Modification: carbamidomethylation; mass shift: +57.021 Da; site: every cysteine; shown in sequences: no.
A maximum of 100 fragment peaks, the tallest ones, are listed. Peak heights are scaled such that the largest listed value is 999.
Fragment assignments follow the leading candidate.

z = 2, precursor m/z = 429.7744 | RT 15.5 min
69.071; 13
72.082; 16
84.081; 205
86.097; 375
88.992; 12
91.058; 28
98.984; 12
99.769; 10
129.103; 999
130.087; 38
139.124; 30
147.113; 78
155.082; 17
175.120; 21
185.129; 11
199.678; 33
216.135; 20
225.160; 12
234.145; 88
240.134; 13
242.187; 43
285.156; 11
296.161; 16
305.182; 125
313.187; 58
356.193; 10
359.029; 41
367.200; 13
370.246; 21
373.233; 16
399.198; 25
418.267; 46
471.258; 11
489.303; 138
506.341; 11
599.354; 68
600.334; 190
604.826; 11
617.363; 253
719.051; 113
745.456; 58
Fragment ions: 84.081 = imm(K-NH3), 86.097 = imm(L/I), 129.103 = y1-H2O, 130.087 = y1-NH3, 147.113 = y1, 185.129 = internal-AI, 216.135 = y2-H2O, 225.160 = b2-NH3, 234.145 = y2, 242.187 = b2, 305.182 = y3, 313.187 = internal-QAI, 370.246 = b3, 373.233 = y7²⁺, 418.267 = y4, 489.303 = y5, 599.354 = y6-H2O, 600.334 = y6-NH3, 617.363 = y6, 745.456 = y7
Best candidate: IKQAIASK
Match confidence: 99%
Elemental formula: C38H71N11O11; Share of listed intensity explained: 86%; Bond coverage: 7 of 7; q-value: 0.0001; Neutral mass: 857.534 Da

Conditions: Taxonomy: Schistosoma mansoni. Digest: trypsin.